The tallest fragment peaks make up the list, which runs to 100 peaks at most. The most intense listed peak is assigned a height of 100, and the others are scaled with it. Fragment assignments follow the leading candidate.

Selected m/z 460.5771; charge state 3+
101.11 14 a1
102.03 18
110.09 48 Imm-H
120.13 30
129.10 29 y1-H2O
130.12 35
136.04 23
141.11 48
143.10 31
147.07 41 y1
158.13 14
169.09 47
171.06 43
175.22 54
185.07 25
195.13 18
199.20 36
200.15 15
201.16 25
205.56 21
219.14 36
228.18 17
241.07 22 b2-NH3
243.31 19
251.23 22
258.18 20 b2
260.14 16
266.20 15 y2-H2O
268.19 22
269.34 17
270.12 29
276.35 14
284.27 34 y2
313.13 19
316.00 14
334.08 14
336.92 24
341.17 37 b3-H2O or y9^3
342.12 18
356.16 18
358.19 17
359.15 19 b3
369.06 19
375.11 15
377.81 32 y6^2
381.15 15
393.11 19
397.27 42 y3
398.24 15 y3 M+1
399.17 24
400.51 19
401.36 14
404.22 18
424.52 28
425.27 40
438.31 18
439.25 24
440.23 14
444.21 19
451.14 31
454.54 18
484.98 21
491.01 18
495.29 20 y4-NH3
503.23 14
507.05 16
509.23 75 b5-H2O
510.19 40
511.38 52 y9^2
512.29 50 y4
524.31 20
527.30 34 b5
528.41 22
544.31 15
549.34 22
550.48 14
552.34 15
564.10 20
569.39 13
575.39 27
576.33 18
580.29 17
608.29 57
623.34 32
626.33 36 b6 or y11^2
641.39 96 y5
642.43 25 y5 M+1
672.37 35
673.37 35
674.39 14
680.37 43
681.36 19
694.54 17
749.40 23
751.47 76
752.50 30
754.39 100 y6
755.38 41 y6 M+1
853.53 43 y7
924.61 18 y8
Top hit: QETPAVLEDLHK, almost certain, 99%
PTMs: none; Calculated mass: 1378.7092 Da; Precursor mass error: +0.2 ppm; Protein's organism: Homo sapiens; Neutral mass: 1378.709 Da

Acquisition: The sample was prepared from Homo sapiens. The enzyme used for digestion was trypsin. The instrument was Orbitrap Eclipse, and the fragmentation method was HCD. The fragment scans are low resolution (about ±0.5 m/z).